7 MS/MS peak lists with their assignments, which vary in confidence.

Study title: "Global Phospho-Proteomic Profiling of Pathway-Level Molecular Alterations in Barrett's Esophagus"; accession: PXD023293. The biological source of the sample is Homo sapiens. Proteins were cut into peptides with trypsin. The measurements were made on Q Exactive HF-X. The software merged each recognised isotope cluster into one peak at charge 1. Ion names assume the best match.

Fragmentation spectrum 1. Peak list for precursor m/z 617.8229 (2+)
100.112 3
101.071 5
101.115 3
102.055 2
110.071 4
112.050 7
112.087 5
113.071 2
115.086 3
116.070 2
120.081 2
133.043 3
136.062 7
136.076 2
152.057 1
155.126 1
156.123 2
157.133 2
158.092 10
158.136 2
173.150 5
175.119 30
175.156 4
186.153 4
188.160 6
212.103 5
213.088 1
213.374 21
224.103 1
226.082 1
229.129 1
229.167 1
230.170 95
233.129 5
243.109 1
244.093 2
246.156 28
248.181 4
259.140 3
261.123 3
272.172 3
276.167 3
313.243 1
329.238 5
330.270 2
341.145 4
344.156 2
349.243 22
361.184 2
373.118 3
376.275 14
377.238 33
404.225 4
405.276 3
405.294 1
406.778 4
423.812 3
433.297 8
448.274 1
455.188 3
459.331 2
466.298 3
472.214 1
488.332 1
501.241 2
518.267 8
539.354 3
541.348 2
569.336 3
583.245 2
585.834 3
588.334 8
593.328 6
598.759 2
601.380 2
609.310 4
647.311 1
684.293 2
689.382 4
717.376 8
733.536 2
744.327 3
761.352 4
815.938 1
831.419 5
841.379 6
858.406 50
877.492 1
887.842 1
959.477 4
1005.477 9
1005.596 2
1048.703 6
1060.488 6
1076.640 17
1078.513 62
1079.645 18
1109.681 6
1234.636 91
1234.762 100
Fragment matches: 230.170 tag ion, 1234.636 prec, 858.406 y7, 377.238 b1, 175.119 y1, 349.243 a1, 158.092 y1-NH3, 588.334 b3, 518.267 y4, 717.376 b4, 841.379 y7-NH3, 831.419 b5, 112.087 Imm-R-NH3, 101.071 Imm-Q, 404.225 y3, 689.382 a4, 341.145 internal PNQ(deam), 761.352 y6, 959.477 b6, 609.310 prec-NH3++, 455.188 internal PNQ(deam)N, 259.140 y2-NH3, 276.167 y2, 744.327 y6-NH3, 583.245 internal PNQ(deam)NQ, 344.156 internal NQT, 684.293 internal PNQ(deam)NQT, 501.241 y4-NH3, 120.081 Imm-F, 647.311 y5
Best candidate: (tmt)-FPNQ(deam)NQTR, 99%
Elemental formula: C50[13C]4H84N15[15N]O17
Bonds covered: 7 of 7
Taxon: Homo sapiens

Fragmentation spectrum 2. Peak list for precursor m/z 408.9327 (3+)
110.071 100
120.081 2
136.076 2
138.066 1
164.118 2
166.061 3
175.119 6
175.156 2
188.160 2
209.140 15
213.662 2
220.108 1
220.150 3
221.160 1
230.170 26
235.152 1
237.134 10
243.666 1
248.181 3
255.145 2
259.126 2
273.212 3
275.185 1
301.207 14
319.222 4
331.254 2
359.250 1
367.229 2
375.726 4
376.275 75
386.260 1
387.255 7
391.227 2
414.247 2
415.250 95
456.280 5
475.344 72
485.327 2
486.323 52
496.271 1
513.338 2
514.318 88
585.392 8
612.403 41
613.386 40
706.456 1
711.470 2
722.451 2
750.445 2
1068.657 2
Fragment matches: 110.071 Imm-H, 415.250 b2, 514.318 b3, 376.275 y1, 475.344 y2, 486.323 a3, 612.403 y3, 613.386 b4, 230.170 tag ion, 209.140 internal VH-CO, 301.207 b1, 237.134 internal VH, 585.392 a4, 387.255 a2, 375.726 b5++, 273.212 a1, 711.470 y4, 750.445 b5, 722.451 a5, 359.250 y1-NH3
Best candidate: (tmt)-ANVVHVK(tmt), 99%
Elemental formula: C50[13C]8H99N13[15N]2O13
Bonds covered: 6 of 6
Taxon: Homo sapiens
Specificity: one end was not made by the enzyme

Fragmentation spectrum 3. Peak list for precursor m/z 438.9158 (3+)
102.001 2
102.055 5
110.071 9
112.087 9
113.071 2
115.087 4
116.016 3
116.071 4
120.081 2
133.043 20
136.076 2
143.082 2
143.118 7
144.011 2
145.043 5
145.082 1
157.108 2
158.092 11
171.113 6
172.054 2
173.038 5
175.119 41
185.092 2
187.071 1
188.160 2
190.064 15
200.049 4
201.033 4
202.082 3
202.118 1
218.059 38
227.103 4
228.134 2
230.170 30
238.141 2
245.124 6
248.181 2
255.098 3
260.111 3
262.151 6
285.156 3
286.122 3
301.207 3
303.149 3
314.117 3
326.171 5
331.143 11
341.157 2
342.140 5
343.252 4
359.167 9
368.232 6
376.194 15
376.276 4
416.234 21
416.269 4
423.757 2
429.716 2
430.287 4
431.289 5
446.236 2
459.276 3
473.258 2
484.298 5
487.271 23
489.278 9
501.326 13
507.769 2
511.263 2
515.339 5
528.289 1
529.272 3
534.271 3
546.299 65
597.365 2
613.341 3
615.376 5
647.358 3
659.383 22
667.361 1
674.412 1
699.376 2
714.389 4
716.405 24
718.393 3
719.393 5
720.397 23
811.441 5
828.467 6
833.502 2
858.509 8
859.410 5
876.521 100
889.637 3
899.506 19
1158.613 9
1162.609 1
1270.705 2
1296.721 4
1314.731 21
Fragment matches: 175.119 y1, 230.170 tag ion, 487.271 b3, 416.234 b2, 1314.731 prec, 899.506 y8, 501.326 y4, 158.092 y1-NH3, 112.087 Imm-R-NH3, 828.467 y7, 102.055 Imm-E, 484.298 y4-NH3, 811.441 y7-NH3, 714.389 y6-NH3, 613.341 y5-NH3, 301.207 b1, 459.276 a3, 157.108 y1-H2O, 507.769 y9++, 667.361 b5-H2O
Best candidate: (tmt)-ADAPTEGIRR, 99%
Elemental formula: C52[13C]4H96N17[15N]O18
Bonds covered: 5 of 9
Taxon: Homo sapiens
Specificity: one end was not made by the enzyme

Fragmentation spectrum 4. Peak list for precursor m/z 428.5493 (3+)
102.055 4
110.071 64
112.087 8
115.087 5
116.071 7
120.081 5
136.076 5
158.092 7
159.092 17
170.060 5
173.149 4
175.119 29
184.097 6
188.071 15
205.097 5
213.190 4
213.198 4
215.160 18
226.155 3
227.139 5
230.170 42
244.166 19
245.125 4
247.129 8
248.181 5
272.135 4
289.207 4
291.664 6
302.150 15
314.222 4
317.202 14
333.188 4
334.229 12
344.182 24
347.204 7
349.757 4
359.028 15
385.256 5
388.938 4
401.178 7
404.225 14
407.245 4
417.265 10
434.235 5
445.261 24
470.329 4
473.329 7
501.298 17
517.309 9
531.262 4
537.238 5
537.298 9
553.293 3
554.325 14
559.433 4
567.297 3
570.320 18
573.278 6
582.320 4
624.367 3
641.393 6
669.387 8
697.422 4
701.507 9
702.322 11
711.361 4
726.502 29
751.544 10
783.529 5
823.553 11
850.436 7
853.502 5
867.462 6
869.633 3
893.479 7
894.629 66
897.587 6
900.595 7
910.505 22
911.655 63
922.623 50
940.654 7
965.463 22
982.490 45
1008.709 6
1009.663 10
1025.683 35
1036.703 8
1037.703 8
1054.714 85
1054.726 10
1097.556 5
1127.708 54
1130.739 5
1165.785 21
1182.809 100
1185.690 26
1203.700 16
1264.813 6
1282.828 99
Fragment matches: 110.071 Imm-H, 982.490 b6, 230.170 tag ion, 445.261 b2, 965.463 b6-NH3, 159.092 Imm-W, 302.150 y2, 554.325 a3, 317.202 b1, 702.322 y5, 417.265 a2, 112.087 Imm-R-NH3, 850.436 b5-NH3, 573.278 y4, 291.664 b3++, 867.462 b5, 205.097 y1, 434.235 b5++, 711.361 b4, 289.207 a1, 582.320 b3, 102.055 Imm-E
Best candidate: (tmt)-SQHERDPW, 85%
Elemental formula: C53[13C]4H83N16[15N]O17
Bonds covered: 7 of 7
Taxon: Homo sapiens
Specificity: one end was not made by the enzyme

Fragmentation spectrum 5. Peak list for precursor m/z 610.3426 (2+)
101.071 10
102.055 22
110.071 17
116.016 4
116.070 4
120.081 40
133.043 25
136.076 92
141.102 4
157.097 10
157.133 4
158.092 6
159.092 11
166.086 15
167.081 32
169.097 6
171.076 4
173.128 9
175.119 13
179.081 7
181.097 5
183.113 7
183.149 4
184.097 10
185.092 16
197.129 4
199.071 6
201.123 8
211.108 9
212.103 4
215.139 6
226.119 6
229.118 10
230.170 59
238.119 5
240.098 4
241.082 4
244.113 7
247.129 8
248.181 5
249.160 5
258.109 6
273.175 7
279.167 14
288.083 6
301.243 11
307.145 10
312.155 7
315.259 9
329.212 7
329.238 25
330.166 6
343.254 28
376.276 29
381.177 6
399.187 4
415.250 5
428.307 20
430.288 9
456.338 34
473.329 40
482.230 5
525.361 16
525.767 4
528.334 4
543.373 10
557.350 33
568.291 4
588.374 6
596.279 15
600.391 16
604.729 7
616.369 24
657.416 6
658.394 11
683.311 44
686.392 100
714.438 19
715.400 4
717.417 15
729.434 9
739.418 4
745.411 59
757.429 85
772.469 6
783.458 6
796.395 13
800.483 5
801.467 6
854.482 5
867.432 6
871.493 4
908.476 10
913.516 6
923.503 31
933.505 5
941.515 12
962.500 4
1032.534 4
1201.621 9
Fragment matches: 686.392 b4, 757.429 b5, 230.170 tag ion, 120.081 Imm-F, 557.350 b3, 923.503 b7-H2O, 329.238 b1, 102.055 Imm-E, 428.307 b2, 166.086 y1, 941.515 b7, 658.394 a4, 301.243 a1, 729.434 a5, 913.516 a7, 854.482 b6, 739.418 b5-H2O
Best candidate: (tmt)-VVEEAPSIF, 99%
Elemental formula: C54[13C]4H91N10[15N]O17
Bonds covered: 8 of 8
Taxon: Homo sapiens
Specificity: one end was not made by the enzyme

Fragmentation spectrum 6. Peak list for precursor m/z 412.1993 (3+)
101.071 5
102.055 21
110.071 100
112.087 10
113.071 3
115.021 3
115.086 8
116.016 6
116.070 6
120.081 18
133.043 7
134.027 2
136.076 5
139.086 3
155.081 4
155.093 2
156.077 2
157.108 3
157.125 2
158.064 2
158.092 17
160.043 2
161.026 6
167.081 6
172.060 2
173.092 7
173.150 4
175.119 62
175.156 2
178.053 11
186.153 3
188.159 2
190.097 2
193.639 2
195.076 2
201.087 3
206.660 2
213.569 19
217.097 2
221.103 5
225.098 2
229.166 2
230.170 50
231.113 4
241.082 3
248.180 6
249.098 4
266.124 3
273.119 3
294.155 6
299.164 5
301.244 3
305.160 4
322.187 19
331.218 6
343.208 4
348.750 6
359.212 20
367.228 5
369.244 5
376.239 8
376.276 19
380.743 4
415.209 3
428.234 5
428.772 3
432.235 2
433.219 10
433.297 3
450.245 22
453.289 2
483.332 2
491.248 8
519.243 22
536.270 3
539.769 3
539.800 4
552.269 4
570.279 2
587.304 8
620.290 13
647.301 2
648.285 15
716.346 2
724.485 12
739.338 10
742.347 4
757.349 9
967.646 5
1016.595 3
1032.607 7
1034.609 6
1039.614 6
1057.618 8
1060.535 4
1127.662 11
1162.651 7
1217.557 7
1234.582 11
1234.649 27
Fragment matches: 110.071 Imm-H, 175.119 y1, 230.170 tag ion, 450.245 y3, 519.243 b2, 102.055 Imm-E, 359.212 b1, 322.187 y2, 120.081 Imm-F, 158.092 y1-NH3, 648.285 b3, 620.290 a3, 1234.582 prec, 433.219 y3-NH3, 112.087 Imm-R-NH3, 587.304 y4, 491.248 a2, 133.043 Imm-C(cam), 331.218 a1, 294.155 y4++, 101.071 Imm-Q, 305.160 y2-NH3, 266.124 internal HQ, 157.108 y1-H2O, 570.279 y4-NH3, 716.346 y5, 432.235 y3-H2O
Best candidate: (tmt)-EC(cam)Q(deam)HQFR, 99%
Elemental formula: C49[13C]4H80N15[15N]O16S
Bonds covered: 6 of 6

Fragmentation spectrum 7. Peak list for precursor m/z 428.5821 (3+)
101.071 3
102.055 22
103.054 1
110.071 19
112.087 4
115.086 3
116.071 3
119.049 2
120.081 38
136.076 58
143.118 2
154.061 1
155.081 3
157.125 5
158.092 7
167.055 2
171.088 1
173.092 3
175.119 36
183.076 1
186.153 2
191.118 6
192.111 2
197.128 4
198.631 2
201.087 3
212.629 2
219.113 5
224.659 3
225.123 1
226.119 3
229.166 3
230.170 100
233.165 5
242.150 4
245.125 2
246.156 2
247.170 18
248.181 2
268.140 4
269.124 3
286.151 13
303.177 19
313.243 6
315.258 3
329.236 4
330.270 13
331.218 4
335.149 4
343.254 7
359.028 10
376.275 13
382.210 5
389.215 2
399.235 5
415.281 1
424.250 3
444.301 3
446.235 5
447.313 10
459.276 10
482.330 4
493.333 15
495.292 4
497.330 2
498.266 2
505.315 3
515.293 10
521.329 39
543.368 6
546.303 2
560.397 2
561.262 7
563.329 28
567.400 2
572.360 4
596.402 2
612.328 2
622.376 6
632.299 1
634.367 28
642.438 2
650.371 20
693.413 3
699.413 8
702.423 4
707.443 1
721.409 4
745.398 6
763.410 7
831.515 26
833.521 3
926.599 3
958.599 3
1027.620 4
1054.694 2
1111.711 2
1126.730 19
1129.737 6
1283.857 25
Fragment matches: 230.170 tag ion, 136.076 Imm-Y, 521.329 b2, 120.081 Imm-F, 175.119 y1, 634.367 y5, 563.329 y4, 102.055 Imm-E, 650.371 b3, 303.177 y2, 493.333 a2, 286.151 y2-NH3, 330.270 a1, 763.410 y6, 158.092 y1-NH3, 622.376 a3, 191.118 internal AF-CO, 745.398 y6-H2O, 382.210 y6++, 399.235 y3-NH3, 219.113 internal AF, 721.409 b4, 242.150 internal LQ, 112.087 Imm-R-NH3, 101.071 Imm-Q, 693.413 a4, 173.092 internal EA-CO, 201.087 internal EA, 546.303 y4-NH3, 183.076 internal EA-H2O
Best candidate: K(tmt)YEAFLQR, 75%